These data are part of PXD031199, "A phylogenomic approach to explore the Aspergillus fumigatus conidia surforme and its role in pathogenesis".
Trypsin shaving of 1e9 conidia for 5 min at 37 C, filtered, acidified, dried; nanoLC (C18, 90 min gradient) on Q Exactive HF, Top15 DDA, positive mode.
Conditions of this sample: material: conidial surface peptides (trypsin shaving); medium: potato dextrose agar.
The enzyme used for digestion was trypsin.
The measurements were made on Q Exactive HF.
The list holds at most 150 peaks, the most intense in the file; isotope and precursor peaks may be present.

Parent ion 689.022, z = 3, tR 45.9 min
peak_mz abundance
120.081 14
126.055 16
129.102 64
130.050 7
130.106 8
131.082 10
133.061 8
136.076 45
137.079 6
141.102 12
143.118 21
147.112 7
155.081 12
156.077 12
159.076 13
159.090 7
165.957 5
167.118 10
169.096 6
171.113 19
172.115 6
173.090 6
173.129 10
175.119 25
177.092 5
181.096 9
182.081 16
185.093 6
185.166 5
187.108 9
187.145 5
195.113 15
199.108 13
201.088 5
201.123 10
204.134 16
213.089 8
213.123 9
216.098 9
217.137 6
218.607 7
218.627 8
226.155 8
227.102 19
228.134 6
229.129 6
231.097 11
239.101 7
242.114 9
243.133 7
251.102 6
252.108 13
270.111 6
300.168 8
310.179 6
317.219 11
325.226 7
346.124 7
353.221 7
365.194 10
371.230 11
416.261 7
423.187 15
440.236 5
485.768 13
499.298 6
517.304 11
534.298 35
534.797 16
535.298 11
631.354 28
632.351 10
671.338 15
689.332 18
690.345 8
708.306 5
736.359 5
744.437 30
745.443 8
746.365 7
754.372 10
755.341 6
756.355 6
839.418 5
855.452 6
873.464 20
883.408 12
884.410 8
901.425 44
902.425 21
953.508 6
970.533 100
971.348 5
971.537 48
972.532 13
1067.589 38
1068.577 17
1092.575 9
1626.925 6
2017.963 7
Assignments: 970.533 -> y(9), 971.537 -> y(9)+i, 901.425 -> b(8), 1067.589 -> y(10), 534.298 -> y(10)^2, 744.437 -> y(7), 631.354 -> y(6), 175.119 -> y(1), 902.425 -> b(8)+i, 534.797 -> y(10)^2+i, 671.338 -> b(6), 485.768 -> y(9)^2, 883.408 -> b(8)-H2O, 517.304 -> y(5), 371.230 -> b(3), 535.298 -> y(10)^2+2i, 754.372 -> b(7)-H2O, 745.443 -> y(7)+i, 884.410 -> b(8)-H2O+i, 353.221 -> b(3)-H2O, 416.261 -> y(4), 499.298 -> y(5)-H2O, 953.508 -> y(9)-NH3, 229.129 -> y(2)-NH3, 839.418 -> y(16)-NH3^2
Putative IDs: {"KLENGETEPPPELNTGIAR": "99%"}
Modifications: none; Monoisotopic mass: 2064.0487 Da; Explained intensity: 40%; Observed mass: 2064.044 Da; Residues the ladder does not order: K1-E3, N4-E6, T7-E8, P11-E12, G16-A18